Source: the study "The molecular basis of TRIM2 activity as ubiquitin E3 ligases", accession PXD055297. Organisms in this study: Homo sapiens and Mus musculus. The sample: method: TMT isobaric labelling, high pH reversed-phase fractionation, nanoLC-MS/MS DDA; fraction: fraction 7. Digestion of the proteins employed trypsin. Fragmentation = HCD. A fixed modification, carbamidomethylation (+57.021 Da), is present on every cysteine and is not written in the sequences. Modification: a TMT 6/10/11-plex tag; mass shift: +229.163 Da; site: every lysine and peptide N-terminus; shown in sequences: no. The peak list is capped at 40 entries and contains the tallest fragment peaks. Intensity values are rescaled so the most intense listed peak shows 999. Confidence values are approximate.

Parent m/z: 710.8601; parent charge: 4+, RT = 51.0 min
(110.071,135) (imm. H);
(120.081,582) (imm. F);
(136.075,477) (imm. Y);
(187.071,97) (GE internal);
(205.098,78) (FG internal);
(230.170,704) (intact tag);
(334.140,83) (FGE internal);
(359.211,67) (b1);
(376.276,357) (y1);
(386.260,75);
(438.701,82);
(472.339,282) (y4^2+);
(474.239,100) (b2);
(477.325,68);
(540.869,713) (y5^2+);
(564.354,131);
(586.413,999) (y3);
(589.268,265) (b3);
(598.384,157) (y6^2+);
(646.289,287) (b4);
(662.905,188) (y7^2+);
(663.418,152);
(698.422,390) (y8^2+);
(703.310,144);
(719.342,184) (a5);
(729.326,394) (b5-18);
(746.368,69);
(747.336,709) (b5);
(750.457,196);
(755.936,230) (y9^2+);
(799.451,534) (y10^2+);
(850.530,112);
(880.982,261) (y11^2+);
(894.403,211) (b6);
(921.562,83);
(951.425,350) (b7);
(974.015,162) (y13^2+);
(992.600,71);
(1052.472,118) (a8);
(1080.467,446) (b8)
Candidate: EDDGTFGEYSDAEDHKPLK (confident, 99%)
PTMs: only the fixed ones; Theoretical neutral mass: 2839.4121 Da; Share of listed intensity explained: 89%; Bond coverage: 17 of 18; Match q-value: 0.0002; Observed mass: 2839.411 Da